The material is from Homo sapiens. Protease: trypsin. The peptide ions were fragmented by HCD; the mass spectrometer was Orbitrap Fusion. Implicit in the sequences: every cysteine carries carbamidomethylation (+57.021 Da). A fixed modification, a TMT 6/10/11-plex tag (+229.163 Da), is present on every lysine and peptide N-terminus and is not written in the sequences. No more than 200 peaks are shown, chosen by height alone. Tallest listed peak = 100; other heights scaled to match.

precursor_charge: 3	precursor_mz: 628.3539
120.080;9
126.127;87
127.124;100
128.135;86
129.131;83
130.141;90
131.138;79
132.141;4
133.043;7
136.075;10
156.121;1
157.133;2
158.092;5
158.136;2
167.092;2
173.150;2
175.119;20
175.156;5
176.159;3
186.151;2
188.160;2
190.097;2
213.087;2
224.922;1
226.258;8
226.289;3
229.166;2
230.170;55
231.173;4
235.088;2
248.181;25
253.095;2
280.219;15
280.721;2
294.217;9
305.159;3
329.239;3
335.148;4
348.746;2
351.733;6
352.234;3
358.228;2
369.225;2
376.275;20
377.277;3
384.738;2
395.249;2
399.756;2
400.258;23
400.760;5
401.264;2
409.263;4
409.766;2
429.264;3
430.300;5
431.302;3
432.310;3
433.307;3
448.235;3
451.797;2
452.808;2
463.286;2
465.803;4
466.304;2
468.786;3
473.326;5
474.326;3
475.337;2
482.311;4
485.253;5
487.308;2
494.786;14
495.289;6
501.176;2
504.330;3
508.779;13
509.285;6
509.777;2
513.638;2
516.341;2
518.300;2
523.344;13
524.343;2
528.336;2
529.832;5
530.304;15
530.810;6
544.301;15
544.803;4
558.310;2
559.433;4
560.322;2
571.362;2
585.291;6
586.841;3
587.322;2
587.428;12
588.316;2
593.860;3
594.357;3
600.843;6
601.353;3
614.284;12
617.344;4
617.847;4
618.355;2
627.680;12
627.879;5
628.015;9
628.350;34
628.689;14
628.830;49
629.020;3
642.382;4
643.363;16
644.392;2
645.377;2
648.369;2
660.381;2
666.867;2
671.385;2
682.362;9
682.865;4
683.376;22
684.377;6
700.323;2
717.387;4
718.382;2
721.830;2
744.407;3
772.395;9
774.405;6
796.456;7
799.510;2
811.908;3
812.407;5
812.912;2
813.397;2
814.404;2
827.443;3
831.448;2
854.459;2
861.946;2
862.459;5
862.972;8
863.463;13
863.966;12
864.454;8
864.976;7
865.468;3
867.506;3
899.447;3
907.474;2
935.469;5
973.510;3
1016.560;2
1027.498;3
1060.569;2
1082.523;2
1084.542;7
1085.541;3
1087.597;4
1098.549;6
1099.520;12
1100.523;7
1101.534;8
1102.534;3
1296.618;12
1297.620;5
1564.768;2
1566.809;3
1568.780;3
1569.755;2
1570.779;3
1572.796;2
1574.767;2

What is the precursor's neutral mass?
Applying (m/z − 1.00728) × 3 yields 1882.040 Da.

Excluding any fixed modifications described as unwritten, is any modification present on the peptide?
No, nothing to report.

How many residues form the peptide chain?
10 residues in total.

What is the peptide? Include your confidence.
KPDGCAICFK
Reliability: 0.99
Also possible: n/a

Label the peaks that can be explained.
120.080: imm. F | 126.127: reporter ion | 127.124: reporter ion | 128.135: reporter ion | 129.131: reporter ion | 130.141: reporter ion | 131.138: reporter ion | 132.141: reporter ion isotope | 133.043: imm. C(cam) | 230.170: intact tag | 231.173: intact tag isotope | 294.217: b1++ | 376.275: y1+ | 377.277: y1+ isotope | 400.258: b3++ | 400.760: b3++ isotope | 401.264: b3++ 2nd isotope | 501.176: internal-PDGCA | 508.779: b5++ | 523.344: y2+ | 524.343: y2+ isotope | 544.301: b6++ | 544.803: b6++ isotope | 559.433: a1+ | 587.428: b1+ | 600.843: b7++ | 628.350: precursor+++ | 628.689: precursor+++ isotope | 629.020: precursor+++ 2nd isotope | 683.376: y3+ | 684.377: y3+ isotope | 796.456: y4+ | 799.510: b3+ | 867.506: y5+ | 1016.560: b5+ | 1084.542: y7+ | 1085.541: y7+ isotope | 1087.597: b6+ | 1296.618: y9+ | 1297.620: y9+ isotope